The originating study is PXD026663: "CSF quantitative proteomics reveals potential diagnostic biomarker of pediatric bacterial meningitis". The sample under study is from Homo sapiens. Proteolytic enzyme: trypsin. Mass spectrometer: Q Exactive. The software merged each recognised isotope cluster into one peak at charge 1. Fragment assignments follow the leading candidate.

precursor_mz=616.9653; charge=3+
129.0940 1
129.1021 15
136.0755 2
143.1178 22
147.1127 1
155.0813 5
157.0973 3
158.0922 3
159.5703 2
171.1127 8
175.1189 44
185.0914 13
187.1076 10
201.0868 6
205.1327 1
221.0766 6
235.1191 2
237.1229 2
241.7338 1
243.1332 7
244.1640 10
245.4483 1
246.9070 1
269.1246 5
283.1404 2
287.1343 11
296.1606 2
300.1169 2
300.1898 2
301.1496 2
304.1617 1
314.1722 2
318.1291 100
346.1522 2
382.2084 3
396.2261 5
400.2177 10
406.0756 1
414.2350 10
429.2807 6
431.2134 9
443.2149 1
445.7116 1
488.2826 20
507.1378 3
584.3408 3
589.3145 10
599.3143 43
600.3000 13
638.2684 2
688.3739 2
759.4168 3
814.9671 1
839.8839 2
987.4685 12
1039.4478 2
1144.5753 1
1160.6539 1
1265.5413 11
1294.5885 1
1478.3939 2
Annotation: 143.1178 [a2]; 129.1021 [y1-H2O]; 1265.5413 [y11]; 589.3145 [y5]; 244.1640 [y2]; 171.1127 [b2]; 429.2807 [y4]; 759.4168 [y7]; 584.3408 [b6]; 839.8839 [y15++]; 1039.4478 [y9]; 688.3739 [y6]; 147.1127 [y1]
What it could be:
1. AVGDKLPEC[+47.9847]EAVC[+57.0215]GKPK (confidence 70%)
2. another sequence or form (confidence 30%)
Precursor neutral mass: 1847.874 Da